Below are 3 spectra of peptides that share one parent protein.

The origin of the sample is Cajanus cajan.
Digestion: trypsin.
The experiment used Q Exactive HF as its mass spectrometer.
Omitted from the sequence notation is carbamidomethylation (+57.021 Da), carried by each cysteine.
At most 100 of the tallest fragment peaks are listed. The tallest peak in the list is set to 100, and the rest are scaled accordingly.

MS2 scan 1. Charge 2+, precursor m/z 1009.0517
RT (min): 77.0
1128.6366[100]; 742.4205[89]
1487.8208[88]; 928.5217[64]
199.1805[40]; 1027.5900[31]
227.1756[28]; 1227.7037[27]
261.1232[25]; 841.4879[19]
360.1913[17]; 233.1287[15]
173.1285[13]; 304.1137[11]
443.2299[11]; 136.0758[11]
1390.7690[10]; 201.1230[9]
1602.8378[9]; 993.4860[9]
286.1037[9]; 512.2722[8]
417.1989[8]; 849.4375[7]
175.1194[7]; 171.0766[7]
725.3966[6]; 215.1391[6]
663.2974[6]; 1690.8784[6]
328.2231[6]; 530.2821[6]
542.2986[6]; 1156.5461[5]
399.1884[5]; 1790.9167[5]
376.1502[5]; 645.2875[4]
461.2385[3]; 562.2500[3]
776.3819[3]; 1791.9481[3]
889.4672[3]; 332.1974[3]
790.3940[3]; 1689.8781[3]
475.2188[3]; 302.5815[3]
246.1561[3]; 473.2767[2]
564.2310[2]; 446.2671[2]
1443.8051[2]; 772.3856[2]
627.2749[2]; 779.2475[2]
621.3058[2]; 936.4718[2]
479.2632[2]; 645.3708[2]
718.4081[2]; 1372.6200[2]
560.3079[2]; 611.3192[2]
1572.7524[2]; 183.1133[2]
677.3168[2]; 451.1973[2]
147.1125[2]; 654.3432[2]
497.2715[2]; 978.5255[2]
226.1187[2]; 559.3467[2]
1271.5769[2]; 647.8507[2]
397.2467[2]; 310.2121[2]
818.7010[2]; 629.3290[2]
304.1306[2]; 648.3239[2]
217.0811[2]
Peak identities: {"y1": 175.12, "y2": 246.16, "y4": 446.27, "y6": 645.37, "y7": 742.42, "y8": 841.49, "y9": 928.52, "y10": 1027.59, "y11": 1128.64, "y12": 1227.70, "y13": 1390.77, "y14": 1487.82, "y15": 1602.84, "y16": 1689.88, "y17": 1790.92, "b2": 227.18, "b3": 328.22, "b5": 530.28, "b7": 790.39, "b8": 889.47, "y7-NH3": 725.40, "b3-H2O": 310.21, "b4-H2O": 397.25, "b5-H2O": 512.27, "b7-H2O": 772.39, "a2": 199.18, "internal VT-CO": 173.13, "internal VT-H2O": 183.11, "internal VT": 201.12, "internal IT": 215.14, "internal PQ": 226.12, "internal PY-CO": 233.13, "internal PY": 261.12, "internal TSD-H2O": 286.10, "internal TSD": 304.11, "internal PYV": 360.19, "internal DPY": 376.15, "internal ITSD": 417.20, "internal PYVT": 461.24, "internal DPYV": 475.22, "internal PQATV": 497.27, "internal PYVTV": 560.31, "immonium Y": 136.08}
Best match: IITSDPYVTVSVPQATVAR, almost certain

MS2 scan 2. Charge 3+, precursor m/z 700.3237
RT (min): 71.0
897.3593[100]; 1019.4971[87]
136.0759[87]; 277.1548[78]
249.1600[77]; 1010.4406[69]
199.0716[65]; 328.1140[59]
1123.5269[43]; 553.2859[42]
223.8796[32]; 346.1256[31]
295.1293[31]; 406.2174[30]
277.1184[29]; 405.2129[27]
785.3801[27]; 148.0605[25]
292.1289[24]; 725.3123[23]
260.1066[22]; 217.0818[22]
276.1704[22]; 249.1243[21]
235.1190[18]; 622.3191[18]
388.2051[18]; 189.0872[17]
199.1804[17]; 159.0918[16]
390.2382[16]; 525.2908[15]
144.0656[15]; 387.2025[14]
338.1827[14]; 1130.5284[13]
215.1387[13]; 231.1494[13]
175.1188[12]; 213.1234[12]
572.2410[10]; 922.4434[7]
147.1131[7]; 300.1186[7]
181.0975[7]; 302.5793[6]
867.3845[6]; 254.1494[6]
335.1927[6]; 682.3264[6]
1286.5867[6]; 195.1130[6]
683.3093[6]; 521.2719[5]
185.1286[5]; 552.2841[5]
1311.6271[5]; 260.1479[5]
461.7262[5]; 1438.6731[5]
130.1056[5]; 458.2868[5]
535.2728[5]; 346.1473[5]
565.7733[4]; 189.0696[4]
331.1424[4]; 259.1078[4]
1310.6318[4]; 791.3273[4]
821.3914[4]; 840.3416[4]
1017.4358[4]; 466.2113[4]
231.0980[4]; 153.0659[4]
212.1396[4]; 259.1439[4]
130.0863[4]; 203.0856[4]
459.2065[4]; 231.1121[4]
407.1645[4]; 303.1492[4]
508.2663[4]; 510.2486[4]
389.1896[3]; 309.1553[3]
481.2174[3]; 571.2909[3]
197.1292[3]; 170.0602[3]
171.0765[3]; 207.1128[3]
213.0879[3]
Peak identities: {"y1": 147.11, "y3": 335.19, "y4": 521.27, "y5": 622.32, "y6": 785.38, "y7": 922.44, "y7²⁺": 461.73, "y8": 1019.50, "y8²⁺": 510.25, "y10": 1310.63, "y12": 1438.67, "b2": 217.08, "b3": 346.13, "b4": 459.21, "y1-NH3": 130.09, "y3-H2O²⁺": 159.09, "y5-NH3²⁺": 303.15, "y9-NH3": 1130.53, "y9-NH3²⁺": 565.77, "y11-H2O²⁺": 682.33, "b2-H2O": 199.07, "b3-H2O": 328.11, "a2": 189.09, "internal AMG": 260.11, "internal GAY": 292.13, "internal AMGA": 331.14, "immonium Y": 136.08, "y10 M+1": 1311.63}
Best match: DTEIAMGAYQPHYTWSTK, almost certain

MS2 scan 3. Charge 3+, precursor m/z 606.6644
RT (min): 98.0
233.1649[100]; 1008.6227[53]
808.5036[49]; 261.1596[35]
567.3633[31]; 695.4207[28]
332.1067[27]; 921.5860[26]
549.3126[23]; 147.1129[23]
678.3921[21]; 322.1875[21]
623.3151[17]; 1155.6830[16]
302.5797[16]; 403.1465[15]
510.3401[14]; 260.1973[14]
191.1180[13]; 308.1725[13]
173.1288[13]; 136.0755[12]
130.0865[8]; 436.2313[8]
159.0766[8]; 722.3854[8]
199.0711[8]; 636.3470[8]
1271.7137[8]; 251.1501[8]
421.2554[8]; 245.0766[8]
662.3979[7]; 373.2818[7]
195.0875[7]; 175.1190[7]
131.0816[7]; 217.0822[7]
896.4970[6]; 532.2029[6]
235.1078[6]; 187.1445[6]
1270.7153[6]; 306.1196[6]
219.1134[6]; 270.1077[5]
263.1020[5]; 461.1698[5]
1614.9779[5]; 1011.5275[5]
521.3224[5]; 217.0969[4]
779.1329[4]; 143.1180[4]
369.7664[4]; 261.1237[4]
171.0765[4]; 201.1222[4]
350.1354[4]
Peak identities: {"y1": 147.11, "y2": 260.20, "y3": 373.28, "y3²⁺": 187.14, "y4": 510.34, "y5": 567.36, "y6": 695.42, "y7": 808.50, "y8": 921.59, "y9": 1008.62, "y10": 1155.68, "y11": 1270.72, "b2": 261.16, "y1-NH3": 130.09, "y6-NH3": 678.39, "a2": 233.16, "internal AS-CO": 131.08, "internal AS": 159.08, "internal SL-CO": 173.13, "internal FA-CO": 191.12, "internal GH": 195.09, "internal SE-H2O": 199.07, "internal SL": 201.12, "internal SE": 217.08, "internal FS-H2O": 217.10, "internal FA": 219.11, "internal FS": 235.11, "internal ED": 245.08, "internal HL": 251.15, "internal DF": 263.10, "internal GHL": 308.17, "internal SED": 332.11, "internal DFS": 350.14, "internal ASED": 403.15, "internal GHLL": 421.26, "internal LQGH": 436.23, "y11 M+1": 1271.71}
Best match: LFASEDFSLLQGHLLK, almost certain

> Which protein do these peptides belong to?
Phospholipase D (KK1_012940, A0A151THY0).

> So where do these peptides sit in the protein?
IITSDPYVTVSVPQATVAR (71-89), DTEIAMGAYQPHYTWSTK (749-766), LFASEDFSLLQGHLLK (815-830).

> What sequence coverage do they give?
Of the 871 residues in the protein, the peptides cover 53, or 6%.